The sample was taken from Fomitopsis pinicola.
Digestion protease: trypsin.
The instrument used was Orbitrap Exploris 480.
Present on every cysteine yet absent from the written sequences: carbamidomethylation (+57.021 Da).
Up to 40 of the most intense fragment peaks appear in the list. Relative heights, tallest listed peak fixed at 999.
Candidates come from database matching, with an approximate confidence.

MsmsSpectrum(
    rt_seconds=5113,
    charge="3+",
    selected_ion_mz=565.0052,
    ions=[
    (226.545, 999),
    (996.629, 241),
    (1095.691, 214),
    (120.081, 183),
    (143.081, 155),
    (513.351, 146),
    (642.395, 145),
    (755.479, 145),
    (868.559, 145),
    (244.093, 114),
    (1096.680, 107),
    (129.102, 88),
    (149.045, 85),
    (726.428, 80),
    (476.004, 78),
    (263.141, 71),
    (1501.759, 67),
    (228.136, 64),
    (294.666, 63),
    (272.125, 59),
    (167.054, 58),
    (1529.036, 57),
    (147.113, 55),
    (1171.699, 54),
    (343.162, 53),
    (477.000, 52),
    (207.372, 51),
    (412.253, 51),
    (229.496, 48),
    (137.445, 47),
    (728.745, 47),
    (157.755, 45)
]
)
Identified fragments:
- 996.629: y8
- 1095.691: y9
- 143.081: b2
- 513.351: y4
- 642.395: y5
- 755.479: y6
- 868.559: y7
- 244.093: internal-GDA
- 129.102: y1-H2O
- 726.428: y13²⁺
- 228.136: internal-AVG
- 272.125: internal-VGD
- 147.113: y1
- 343.162: internal-AVGD
- 412.253: internal-AIVQ
First choice: AAVGDAIVQLLEPIRK
Confidence: 0.99
Modified residues: none | Molecular formula: C76H133N21O22 | Theoretical neutral mass: 1691.9934 Da | Precursor error: +0.2 ppm | Matched intensity: 45% | Residues the ladder does not order: G4-I7, P13-R15